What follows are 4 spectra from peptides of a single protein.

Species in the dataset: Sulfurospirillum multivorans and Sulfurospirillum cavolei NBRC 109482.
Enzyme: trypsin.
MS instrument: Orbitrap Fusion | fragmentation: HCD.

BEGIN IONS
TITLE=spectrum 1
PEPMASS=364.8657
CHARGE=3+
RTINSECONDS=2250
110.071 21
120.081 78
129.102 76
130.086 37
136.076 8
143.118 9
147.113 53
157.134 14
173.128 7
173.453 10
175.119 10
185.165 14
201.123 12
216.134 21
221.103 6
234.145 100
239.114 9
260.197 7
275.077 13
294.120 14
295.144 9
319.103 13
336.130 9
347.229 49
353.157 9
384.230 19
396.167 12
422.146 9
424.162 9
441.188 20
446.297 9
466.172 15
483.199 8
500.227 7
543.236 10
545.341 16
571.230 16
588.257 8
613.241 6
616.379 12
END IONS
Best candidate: NTHFFVISK, 0.99
Interpreted peaks: 110.071 is Imm-H; 120.081 is Imm-F; 129.102 is y1-H2O; 130.086 is y1-NH3; 147.113 is y1; 173.128 is int(IS-CO); 201.123 is int(IS); 216.134 is y2-H2O; 221.103 is int(TH-H2O); 234.145 is y2; 239.114 is int(TH); 295.144 is int(FF); 336.130 is b3-NH3; 347.229 is y3; 353.157 is b3; 446.297 is y4; 483.199 is b4-NH3; 500.227 is b4

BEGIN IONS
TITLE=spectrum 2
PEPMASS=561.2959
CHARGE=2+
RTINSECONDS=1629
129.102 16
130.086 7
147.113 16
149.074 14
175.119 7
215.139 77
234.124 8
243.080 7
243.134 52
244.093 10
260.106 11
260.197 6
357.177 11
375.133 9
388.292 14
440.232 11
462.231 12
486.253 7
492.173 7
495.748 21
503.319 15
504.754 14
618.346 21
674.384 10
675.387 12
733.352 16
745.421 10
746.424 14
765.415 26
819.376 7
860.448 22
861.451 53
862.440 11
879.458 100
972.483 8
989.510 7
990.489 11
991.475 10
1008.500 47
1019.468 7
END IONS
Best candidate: IENFDDKIK, 0.99
Interpreted peaks: 129.102 is y1-H2O; 130.086 is y1-NH3; 147.113 is y1; 215.139 is a2; 243.134 is b2; 244.093 is int(EN); 260.197 is y2; 357.177 is b3; 388.292 is y3; 440.232 is y7 2+; 492.173 is int(NFDD); 495.748 is y8-H2O 2+; 503.319 is y4; 504.754 is y8 2+; 618.346 is y5; 765.415 is y6; 861.451 is y7-H2O; 879.458 is y7; 990.489 is y8-H2O; 991.475 is y8-NH3; 1008.500 is y8

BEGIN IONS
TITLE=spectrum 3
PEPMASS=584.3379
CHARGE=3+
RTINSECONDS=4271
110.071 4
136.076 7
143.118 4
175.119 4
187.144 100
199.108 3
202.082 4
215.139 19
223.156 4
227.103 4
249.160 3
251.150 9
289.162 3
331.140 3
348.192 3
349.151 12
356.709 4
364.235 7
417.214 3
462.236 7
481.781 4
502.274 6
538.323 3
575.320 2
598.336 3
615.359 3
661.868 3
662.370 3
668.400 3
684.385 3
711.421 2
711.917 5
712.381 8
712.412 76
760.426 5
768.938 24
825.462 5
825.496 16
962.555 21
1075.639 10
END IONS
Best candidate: TLNSFILHIPLNVGGR, 0.99
Interpreted peaks: 110.071 is Imm-H; 175.119 is y1; 187.144 is a2; 202.082 is int(NS); 215.139 is b2; 223.156 is int(LH-CO); 251.150 is int(LH); 289.162 is y3; 331.140 is int(NSF-H2O); 348.192 is y7-NH3 2+; 349.151 is int(NSF); 356.709 is y7 2+; 364.235 is int(ILH); 462.236 is int(LNSF); 481.781 is y9 2+; 502.274 is y5; 538.323 is y10 2+; 598.336 is y6-NH3; 615.359 is y6; 668.400 is y12 2+; 711.917 is y13 2+; 712.412 is y7; 768.938 is y14 2+; 825.496 is y8; 962.555 is y9; 1075.639 is y10

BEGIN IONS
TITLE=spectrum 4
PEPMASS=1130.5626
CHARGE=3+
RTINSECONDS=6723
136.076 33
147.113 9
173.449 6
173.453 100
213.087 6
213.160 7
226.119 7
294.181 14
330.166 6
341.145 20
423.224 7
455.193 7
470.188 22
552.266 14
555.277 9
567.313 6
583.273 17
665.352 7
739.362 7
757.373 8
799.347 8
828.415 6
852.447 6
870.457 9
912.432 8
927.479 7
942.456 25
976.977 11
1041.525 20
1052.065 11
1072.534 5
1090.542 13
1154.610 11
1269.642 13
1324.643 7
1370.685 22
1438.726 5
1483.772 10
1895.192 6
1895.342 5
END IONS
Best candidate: IVAEQDTIGYYALPDQEITDLVNYLEEFK, 0.99
Interpreted peaks: 136.076 is Imm-Y; 147.113 is y1; 213.087 is int(PD); 213.160 is b2; 294.181 is y2; 330.166 is int(DTI); 341.145 is int(PDQ); 423.224 is y3; 455.193 is int(GYYA); 470.188 is int(PDQE); 552.266 is y4; 583.273 is int(PDQEI); 665.352 is y5; 739.362 is b7-H2O; 757.373 is b7; 828.415 is y6; 852.447 is b8-H2O; 870.457 is b8; 927.479 is b9; 942.456 is y7; 976.977 is y16 2+; 1041.525 is y8; 1072.534 is b10-H2O; 1090.542 is b10; 1154.610 is y9; 1269.642 is y10; 1324.643 is b12; 1370.685 is y11; 1483.772 is y12

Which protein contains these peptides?
Glucose-6-phosphate isomerase (pgi, A0AA86ALY4, Sulfurospirillum multivorans).

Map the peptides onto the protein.
IVAEQDTIGYYALPDQEITDLVNYLEEFK (19-47), NTHFFVISK (109-117), TLNSFILHIPLNVGGR (162-177), IENFDDKIK (306-314).

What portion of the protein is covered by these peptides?
Sequence coverage is 15% (63 of 421 residues).